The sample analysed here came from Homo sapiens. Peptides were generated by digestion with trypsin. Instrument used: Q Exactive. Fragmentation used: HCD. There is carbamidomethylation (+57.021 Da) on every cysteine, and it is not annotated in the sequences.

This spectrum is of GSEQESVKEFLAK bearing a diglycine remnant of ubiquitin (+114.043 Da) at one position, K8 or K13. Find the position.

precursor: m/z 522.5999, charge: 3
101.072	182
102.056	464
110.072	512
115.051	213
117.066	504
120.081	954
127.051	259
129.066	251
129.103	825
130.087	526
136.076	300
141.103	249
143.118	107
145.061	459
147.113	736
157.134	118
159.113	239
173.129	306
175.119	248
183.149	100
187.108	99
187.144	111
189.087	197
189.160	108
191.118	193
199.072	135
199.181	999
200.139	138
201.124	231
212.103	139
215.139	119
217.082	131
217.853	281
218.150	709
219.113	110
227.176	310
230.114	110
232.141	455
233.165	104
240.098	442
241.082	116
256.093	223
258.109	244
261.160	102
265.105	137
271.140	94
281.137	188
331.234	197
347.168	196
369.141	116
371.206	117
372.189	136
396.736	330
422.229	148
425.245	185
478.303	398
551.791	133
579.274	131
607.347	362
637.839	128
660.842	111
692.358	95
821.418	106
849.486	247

For y1 at 147.113, y2 at 218.150 and y4 at 478.303, K8 gives a match and placement on K13 gives none. Site: K8. Peptide: GSEQESVK[GG]EFLAK.

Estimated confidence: 99%
Interpreted peaks: imm Q (101.072), imm E (102.056), a2 (117.066), imm F (120.081), b2-H2O (127.051), y1-H2O (129.103), y1-NH3 (130.087), b2 (145.061), y1 (147.113), y2-H2O (200.139), y2-NH3 (201.124), y2 (218.150), b3-H2O (256.093), y3 (331.234), y6²⁺ (425.245), y4 (478.303), y5 (607.347), y10-H2O²⁺ (637.839), y6 (849.486)